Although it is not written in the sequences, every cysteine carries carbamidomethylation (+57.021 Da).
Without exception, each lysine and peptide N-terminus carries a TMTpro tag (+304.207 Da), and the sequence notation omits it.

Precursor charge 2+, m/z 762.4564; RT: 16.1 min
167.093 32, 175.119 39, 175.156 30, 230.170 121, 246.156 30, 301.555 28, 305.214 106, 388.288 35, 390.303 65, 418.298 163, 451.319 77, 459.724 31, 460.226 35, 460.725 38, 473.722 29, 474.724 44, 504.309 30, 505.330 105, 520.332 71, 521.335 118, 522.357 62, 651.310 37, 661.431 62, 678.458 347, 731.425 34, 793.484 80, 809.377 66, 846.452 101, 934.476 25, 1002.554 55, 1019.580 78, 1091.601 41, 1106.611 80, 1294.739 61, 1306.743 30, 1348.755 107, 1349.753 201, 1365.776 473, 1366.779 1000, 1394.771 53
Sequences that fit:
1. LSPEDRAK, high
Modified residues: only the fixed ones | Chemical formula: C54[13C]14H116N14[15N]4O20 | Calculated mass: 1522.8964 Da | Precursor mass error: +1.2 ppm | Matched intensity: 34% | Cleavages seen: 6 of 7 | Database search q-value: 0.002
Peak identities: 305.214: cleaved tag | 390.303: a_1 | 418.298: b_1 | 451.319: y_1 | 505.330: b_2 | 522.357: y_2 | 661.431: y_3-NH3 | 678.458: y_3 | 731.425: b_4 | 793.484: y_4 | 846.452: b_5 | 1002.554: b_6 | 1019.580: y_6 | 1106.611: y_7

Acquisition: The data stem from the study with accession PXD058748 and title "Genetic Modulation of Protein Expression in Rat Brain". The biological source of the sample is Rattus norvegicus. The enzyme used for digestion was trypsin. Fragmentation by HCD; spectra measured on Orbitrap Fusion.